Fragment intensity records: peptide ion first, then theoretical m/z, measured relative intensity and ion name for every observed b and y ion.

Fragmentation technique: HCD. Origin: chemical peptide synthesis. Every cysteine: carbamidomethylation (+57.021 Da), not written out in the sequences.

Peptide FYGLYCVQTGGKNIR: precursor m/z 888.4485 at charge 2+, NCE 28
175.119	15	y1
311.139	18	b2
368.160	99	b3
402.246	18	y3
481.245	19	b4
566.798	19	y10^2
587.362	13	y5
644.384	23	y6
648.330	53	y11^2
704.872	17	y12^2
733.383	100	y13^2
745.432	71	y7
814.914	40	y14^2
873.490	96	y8
972.559	44	y9
1132.589	94	y10
1295.652	94	y11
1465.758	33	y13

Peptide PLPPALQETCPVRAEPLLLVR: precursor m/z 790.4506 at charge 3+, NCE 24
211.144	38	b2
1031.578	50	y18^2
1080.104	100	y19^2

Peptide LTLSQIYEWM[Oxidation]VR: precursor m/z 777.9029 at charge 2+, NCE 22
175.119	14	y1
215.139	14	b2
274.187	8	y2
328.223	2	b3
415.255	11	b4
421.223	18	y3
543.314	24	b5
570.779	4	y8^2
607.302	32	y4
614.295	4	y9^2
656.398	29	b6
670.837	19	y10^2
721.361	3	y11^2
736.345	30	y5
819.461	7	b7
899.408	100	y6
948.504	10	b8
1012.492	39	y7
1134.583	3	b9
1140.551	17	y8
1227.583	26	y9
1281.618	2	b10
1340.667	7	y10
1380.687	2	b11

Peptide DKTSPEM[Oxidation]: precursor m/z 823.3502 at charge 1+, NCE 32
166.053	11	y1
244.129	4	b2
295.096	7	y2
345.177	8	b3
392.149	100	y3
432.209	18	b4
479.181	29	y4
658.304	6	b6

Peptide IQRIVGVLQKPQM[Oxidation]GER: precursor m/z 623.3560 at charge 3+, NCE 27
367.169	20	y6^2
431.216	20	y7^2
733.330	100	y6
766.493	40	b7
861.425	10	y7
879.577	30	b8
1007.636	50	b9
1135.731	10	b10

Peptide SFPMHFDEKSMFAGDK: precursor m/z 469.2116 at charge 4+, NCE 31
147.113	36	y1
235.108	32	b2
262.140	12	y2
319.161	38	y3
334.657	2	y6^2
390.198	54	y4
442.221	9	y8^2
471.215	21	y12^3
506.742	19	y9^2
514.895	4	y13^3
537.267	71	y5
547.246	37	y14^3
564.255	9	y10^2
637.790	30	y11^2
668.307	30	y6
706.319	76	y12^2
755.339	100	y7
771.839	27	y13^2
883.434	8	y8
1012.477	4	y9
1127.504	14	y10
1274.572	16	y11

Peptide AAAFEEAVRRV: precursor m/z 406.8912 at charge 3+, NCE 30
118.086	2	y1
143.081	22	b2
214.119	3	b3
274.187	1	y2
300.701	4	y5^2
365.222	8	y6^2
429.743	16	y7^2
503.277	39	y8^2
538.796	100	y9^2
574.315	33	y10^2

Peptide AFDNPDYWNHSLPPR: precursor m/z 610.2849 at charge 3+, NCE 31
175.119	11	y1
219.113	35	b2
272.172	7	y2
334.140	18	b3
353.703	5	y6^2
369.224	99	y3
410.725	5	y7^2
448.183	5	b4
482.309	16	y4
503.764	8	y8^2
569.341	30	y5
585.296	27	y9^2
642.810	13	y10^2
691.336	100	y11^2
706.399	21	y6
748.357	17	y12^2
805.871	25	y13^2
820.442	24	y7
879.405	1	y14^2
1006.522	17	y8
1169.585	9	y9
1284.612	4	y10
1381.665	3	y11

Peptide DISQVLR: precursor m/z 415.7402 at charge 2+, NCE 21
175.119	3	y1
229.118	23	b2
288.203	5	y2
301.685	8	y5^2
316.150	3	b3
358.227	1	y6^2
387.271	9	y3
515.330	9	y4
602.362	100	y5

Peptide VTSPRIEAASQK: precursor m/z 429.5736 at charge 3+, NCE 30
138.089	3	y2^2
147.113	21	y1
201.123	14	b2
275.171	3	y2
362.203	9	y3
433.241	4	y4
500.283	24	y9^2
504.278	5	y5
543.799	88	y10^2
594.323	100	y11^2
633.320	2	y6
746.404	2	y7
999.558	2	y9

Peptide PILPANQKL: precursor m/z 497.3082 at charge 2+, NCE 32
132.102	4	y1
211.144	100	b2
260.197	8	y2
324.228	22	b3
335.698	10	y6^2
388.255	3	y3
392.240	4	y7^2
421.281	2	b4
492.318	3	b5
502.298	8	y4
573.336	6	y5
606.361	1	b6
670.388	91	y6
734.420	2	b7
783.472	45	y7
896.556	7	y8